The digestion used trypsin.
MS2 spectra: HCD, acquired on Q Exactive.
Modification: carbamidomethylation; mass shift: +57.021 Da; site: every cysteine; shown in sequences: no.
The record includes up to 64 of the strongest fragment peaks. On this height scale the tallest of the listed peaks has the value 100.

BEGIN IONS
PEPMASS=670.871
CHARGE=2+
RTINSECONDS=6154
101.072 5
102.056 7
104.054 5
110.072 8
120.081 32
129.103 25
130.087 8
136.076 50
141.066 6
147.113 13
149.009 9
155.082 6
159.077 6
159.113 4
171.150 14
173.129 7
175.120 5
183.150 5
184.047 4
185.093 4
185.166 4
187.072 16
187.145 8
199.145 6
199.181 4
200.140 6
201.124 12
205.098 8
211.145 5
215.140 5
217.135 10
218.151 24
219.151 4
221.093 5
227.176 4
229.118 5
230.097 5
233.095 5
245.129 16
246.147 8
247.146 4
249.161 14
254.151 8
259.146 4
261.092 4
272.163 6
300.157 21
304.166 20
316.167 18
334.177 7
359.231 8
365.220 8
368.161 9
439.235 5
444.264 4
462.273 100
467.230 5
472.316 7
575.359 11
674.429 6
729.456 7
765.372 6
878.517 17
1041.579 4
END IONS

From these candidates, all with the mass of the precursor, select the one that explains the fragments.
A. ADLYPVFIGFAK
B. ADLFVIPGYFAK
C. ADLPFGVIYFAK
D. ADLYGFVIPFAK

D, sequence ADLYGFVIPFAK.

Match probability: 0.99
Fragment matches:
- 147.113: y(1)
- 218.151: y(2)
- 365.220: y(3)
- 462.273: y(4)
- 575.359: y(5)
- 674.429: y(6)
- 878.517: y(8)
- 1041.579: y(9)
- 187.072: b(2)
- 300.157: b(3)
- 129.103: y(1)-H2O
- 130.087: y(1)-NH3
- 200.140: y(2)-H2O
- 201.124: y(2)-NH3
- 444.264: y(4)-H2O
- 159.077: a(2)
- 272.163: a(3)
- 183.150: internal IP-CO
- 205.098: internal GF
- 211.145: internal IP
- 217.135: internal PF-CO
- 219.151: internal FV-CO
- 221.093: internal YG
- 229.118: internal DL
- 245.129: internal PF
- 247.146: internal FV
- 304.166: internal GFV
- 316.167: internal PFA
- 334.177: internal LYG
- 368.161: internal YGF
- 467.230: internal YGFV
- 120.081: imm F
- 136.076: imm Y